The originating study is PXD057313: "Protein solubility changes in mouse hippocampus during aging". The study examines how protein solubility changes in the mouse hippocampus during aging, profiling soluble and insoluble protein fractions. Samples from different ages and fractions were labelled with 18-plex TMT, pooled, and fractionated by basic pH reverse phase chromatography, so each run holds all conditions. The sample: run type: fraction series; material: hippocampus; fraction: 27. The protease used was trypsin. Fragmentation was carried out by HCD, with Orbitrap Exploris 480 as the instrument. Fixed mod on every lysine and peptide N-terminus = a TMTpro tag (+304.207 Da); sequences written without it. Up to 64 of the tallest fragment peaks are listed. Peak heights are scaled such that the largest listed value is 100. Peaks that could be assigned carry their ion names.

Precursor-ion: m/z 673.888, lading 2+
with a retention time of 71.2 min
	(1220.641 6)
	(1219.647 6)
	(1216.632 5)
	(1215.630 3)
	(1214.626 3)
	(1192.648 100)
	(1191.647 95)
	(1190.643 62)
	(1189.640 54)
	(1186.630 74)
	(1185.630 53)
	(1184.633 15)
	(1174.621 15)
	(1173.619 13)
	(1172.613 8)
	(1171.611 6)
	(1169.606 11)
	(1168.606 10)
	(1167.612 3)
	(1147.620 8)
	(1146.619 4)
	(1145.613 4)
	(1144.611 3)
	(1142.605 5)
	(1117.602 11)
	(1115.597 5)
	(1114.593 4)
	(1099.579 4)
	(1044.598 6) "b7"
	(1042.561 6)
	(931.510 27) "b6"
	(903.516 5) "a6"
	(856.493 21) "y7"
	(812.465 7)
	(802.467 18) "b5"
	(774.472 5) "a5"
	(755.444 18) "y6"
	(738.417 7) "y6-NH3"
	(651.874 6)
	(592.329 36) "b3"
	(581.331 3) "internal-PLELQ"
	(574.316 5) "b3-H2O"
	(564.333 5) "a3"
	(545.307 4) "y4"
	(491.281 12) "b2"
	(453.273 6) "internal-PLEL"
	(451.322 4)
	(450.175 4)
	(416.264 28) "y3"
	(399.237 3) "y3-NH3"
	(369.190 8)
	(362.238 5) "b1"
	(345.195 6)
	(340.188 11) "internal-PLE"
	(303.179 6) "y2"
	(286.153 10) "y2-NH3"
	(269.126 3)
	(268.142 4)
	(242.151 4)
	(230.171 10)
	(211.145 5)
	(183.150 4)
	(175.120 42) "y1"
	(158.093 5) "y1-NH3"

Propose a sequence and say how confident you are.
GETPLELQR (0.99)

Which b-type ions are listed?
b1, b2, b3, b5, b6 and b7.

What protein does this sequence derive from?
UBX domain-containing protein 2B (Ubxn2b, Q0KL01), residues 178 to 186.

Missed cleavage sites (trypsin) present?
None present.